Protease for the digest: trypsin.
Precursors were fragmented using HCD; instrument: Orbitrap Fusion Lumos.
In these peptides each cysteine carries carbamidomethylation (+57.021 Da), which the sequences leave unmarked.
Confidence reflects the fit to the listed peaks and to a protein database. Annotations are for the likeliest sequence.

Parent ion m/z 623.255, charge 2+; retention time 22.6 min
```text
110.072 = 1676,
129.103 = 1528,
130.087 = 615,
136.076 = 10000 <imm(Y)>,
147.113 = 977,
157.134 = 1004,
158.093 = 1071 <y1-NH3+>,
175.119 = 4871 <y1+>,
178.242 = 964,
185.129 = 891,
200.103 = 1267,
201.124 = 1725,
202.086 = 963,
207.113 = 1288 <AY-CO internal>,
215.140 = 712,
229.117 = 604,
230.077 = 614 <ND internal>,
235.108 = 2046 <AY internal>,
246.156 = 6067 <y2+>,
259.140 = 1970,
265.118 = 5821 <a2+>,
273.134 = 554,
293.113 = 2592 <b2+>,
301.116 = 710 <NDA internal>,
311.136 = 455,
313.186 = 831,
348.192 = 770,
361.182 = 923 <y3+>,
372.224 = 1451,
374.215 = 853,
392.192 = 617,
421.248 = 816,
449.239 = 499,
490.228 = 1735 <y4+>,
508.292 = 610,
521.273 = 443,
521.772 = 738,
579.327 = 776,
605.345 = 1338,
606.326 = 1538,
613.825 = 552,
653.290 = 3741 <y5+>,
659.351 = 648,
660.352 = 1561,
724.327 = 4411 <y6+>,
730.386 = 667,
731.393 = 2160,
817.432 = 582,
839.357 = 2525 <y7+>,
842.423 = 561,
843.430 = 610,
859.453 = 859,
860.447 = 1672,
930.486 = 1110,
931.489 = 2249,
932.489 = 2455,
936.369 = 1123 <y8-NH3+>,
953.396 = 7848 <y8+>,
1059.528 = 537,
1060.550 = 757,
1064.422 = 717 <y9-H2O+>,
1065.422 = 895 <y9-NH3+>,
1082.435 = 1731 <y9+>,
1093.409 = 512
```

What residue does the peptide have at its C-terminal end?
It is arginine (R).

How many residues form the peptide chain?
Residue count: 10.

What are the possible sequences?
{"YENDAYEDAR": 0.99}

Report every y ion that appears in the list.
y1, y2, y3, y4, y5, y6, y7, y8 and y9.

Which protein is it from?
Signal peptidase II (Moth_0044, Q2RMF6), residues 177 to 186; the same sequence is also encoded elsewhere (other genes: 1).

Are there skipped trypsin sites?
Zero missed sites.

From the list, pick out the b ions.
b2.